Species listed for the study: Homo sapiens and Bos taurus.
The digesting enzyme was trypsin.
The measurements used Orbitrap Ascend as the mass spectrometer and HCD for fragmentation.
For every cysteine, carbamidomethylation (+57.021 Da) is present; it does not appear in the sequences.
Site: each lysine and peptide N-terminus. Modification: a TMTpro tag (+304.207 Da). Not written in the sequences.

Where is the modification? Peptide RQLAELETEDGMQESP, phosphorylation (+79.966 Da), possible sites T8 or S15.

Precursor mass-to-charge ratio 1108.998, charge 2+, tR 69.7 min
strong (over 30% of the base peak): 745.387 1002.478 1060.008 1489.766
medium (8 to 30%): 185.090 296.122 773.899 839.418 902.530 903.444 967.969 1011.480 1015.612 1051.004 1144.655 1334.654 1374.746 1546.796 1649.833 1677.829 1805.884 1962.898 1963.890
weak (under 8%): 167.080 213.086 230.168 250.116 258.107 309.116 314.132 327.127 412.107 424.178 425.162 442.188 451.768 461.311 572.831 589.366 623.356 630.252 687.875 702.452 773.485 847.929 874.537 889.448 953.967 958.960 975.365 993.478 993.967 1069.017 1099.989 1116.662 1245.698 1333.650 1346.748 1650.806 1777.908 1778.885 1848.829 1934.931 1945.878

So it is S15: RQLAELETEDGMQES(+79.97)P. Evidence: b10(2+) at 745.387, b13(2+) at 903.444 and b10 at 1489.766. Fits S15. Does not fit T8.

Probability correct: 99%
Peak identities:
mz,ion
412.107,y3
461.311,b1
589.366,b2
702.452,b3
773.485,b4
902.530,b5
1015.612,b6
1144.655,b7
1245.698,b8
623.356,b8(2+)
1374.746,b9
687.875,b9(2+)
1489.766,b10
745.387,b10(2+)
1546.796,b11
773.899,b11(2+)
1677.829,b12
839.418,b12(2+)
1805.884,b13
903.444,b13(2+)
1934.931,b14
967.969,b14(2+)
185.090,y2-H3PO4
314.132,y3-H3PO4
442.188,y4-H3PO4
630.252,y6-H3PO4
975.365,y9-H3PO4
958.960,b14-H2O(2+)
1002.478,b15-H3PO4(2+)
874.537,a5
1116.662,a7
1346.748,a9
1649.833,a12
1060.008,p-H3PO4(2+)
1099.989,p-H2O(2+)
258.107,int QE